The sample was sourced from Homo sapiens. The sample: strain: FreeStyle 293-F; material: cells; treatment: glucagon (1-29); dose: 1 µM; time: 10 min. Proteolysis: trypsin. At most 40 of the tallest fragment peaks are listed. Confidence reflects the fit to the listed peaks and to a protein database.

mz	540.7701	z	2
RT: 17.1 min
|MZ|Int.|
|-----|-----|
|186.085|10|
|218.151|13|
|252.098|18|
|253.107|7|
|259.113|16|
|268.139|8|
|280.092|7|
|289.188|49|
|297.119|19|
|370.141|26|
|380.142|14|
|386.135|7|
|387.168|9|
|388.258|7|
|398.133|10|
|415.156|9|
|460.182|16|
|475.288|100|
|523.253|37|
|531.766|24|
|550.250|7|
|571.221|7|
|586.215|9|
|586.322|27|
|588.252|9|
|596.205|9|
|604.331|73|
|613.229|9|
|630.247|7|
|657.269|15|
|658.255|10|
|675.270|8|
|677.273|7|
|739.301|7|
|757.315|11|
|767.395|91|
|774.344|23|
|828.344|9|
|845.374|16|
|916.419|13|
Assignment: (cam)-QQYESVAAK
Match probability: 80%
Also possible: none
Precursor neutral mass: 1079.526 Da
Peak identities: y2 = 218.151, y3 = 289.188, y4 = 388.258, y5 = 475.288, y6 = 604.331, y7 = 767.395, b1 = 186.085, y6-H2O = 586.322, b2-NH3 = 297.119, b3-NH3 = 460.182, b4-H2O = 588.252, b5-H2O = 675.270, b6-H2O = 774.344, b7-H2O = 845.374, b8-H2O = 916.419, p-H2O++ = 531.766